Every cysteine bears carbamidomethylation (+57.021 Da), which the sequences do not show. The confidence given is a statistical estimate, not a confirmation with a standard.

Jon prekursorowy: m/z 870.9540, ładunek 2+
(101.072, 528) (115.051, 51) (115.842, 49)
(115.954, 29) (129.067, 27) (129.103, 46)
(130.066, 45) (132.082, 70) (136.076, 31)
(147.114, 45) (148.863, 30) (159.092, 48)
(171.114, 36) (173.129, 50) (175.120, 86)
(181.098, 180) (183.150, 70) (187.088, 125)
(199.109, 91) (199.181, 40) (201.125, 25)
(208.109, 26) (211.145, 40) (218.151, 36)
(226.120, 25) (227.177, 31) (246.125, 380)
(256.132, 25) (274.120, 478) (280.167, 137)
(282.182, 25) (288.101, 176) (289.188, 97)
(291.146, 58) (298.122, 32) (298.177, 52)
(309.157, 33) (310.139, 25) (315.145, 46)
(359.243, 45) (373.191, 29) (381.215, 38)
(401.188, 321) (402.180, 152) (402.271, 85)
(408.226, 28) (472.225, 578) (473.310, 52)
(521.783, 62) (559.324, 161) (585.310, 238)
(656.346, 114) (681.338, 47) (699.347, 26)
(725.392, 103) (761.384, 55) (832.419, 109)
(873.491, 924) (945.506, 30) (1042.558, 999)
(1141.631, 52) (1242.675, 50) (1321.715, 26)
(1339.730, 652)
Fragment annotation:
- 175.120: y1
- 359.243: y3
- 559.324: y5
- 761.384: y7
- 832.419: y8
- 945.506: y9
- 1042.558: y10
- 521.783: y10^2+
- 1141.631: y11
- 1242.675: y12
- 1339.730: y13
- 274.120: b2
- 402.180: b3
- 699.347: b6
- 656.346: y6-H2O
- 1321.715: y13-H2O
- 725.392: y14-H2O^2+
- 681.338: b6-H2O
- 246.125: a2
- 171.114: internal-PT-CO
- 173.129: internal-TV-CO
- 181.098: internal-PT-H2O
- 183.150: internal-PI-CO
- 199.109: internal-PT
- 201.125: internal-TV
- 211.145: internal-PI
- 226.120: internal-QP
- 280.167: internal-PTV-H2O
- 282.182: internal-PIA
- 298.177: internal-PTV
- 315.145: internal-WQ
- 101.072: immonium Q
- 159.092: immonium W
Candidate peptides:
  SWQPTVPIASDAELAR, confident, 99%
Modified residues: none
Formula: C77H121N21O25
Theoretical neutral mass: 1739.8842 Da
Intensity explained: 59%
Bond coverage: 11 of 15
Protein match: High-affinity glucose transporter 1 (HGT1, A0A1D8PCL1)
Measured neutral mass: 1739.893 Da

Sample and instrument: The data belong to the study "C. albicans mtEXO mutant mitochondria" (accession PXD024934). Taxonomy: Candida albicans. Recorded for this sample: material: isolated mitochondria; extract: FASP trypsin digest. The protein sample was treated with trypsin for digestion. Measured on LTQ Orbitrap Elite (HCD).